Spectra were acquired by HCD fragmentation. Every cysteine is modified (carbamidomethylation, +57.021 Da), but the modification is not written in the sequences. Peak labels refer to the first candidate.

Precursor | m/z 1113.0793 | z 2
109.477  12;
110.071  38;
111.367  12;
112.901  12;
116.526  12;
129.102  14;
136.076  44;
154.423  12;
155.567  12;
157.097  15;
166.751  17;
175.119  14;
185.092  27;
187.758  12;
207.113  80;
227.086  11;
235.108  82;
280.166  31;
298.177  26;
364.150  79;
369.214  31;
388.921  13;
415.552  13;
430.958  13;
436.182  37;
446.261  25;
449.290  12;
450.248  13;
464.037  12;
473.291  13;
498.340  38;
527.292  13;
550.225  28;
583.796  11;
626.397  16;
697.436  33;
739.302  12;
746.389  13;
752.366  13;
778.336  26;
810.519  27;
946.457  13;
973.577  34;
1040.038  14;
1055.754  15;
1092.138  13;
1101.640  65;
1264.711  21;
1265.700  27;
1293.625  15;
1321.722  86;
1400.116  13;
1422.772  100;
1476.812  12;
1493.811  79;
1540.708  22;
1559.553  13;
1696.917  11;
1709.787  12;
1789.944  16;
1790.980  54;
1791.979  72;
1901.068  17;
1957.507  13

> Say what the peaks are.
1422.772 [y13+] | 1321.722 [y12+] | 235.108 [b2+] | 207.113 [a2+] | 364.150 [b3+] | 1493.811 [y14+] | 1791.979 [y17+ iso1] | 1101.640 [y10+] | 1790.980 [y17+] | 136.076 [immonium Y] | 498.340 [y4+] | 973.577 [y8+] | 697.436 [y6+] | 369.214 [internal APSL] | 280.166 [internal PSL-H2O] | 810.519 [y7+] | 185.092 [internal PS] | 298.177 [internal PSL] | 1264.711 [y11+] | 626.397 [y5+] | 157.097 [internal PS-CO] | 175.119 [y1+]

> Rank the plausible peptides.
AYEAPSLATGYGAYLAQPLLR [firm]

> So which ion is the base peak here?
At m/z 1422.772 the ion is y13+, which denotes the last 13 residues (TGYGAYLAQPLLR), charge 1+.